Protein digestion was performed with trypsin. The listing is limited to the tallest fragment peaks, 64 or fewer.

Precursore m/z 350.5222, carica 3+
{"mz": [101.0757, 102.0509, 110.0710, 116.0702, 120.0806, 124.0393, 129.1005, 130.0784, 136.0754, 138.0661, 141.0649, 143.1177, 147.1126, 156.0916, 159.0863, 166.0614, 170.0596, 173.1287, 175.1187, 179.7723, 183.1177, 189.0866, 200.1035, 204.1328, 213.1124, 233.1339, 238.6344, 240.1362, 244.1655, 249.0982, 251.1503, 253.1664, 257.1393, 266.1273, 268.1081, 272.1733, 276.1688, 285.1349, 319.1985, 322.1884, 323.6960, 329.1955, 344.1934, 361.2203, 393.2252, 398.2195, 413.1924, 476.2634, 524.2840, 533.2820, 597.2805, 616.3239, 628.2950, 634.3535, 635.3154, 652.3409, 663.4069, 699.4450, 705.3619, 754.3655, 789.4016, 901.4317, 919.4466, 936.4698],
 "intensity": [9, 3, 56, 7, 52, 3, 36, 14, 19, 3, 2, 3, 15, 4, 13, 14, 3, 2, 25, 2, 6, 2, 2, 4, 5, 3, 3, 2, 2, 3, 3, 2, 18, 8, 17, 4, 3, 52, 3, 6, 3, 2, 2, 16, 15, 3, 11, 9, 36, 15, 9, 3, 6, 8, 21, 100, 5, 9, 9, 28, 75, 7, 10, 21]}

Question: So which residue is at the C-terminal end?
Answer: Arginine (R)

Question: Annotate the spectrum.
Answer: 110.0710: Imm-H; 120.0806: Imm-F; 136.0754: Imm-Y; 175.1187: y1; 257.1393: internal-FH-CO; 266.1273: internal-HQ; 285.1349: internal-FH; 344.1934: y3-NH3; 361.2203: y3; 398.2195: b3; 413.1924: internal-FHQ; 524.2840: y4; 635.3154: y5-NH3; 652.3409: y5; 789.4016: y6; 919.4466: y7-NH3; 936.4698: y7

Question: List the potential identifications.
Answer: IFHQYSVR, very strong

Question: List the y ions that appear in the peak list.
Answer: y1, y3, y4, y5, y6 and y7.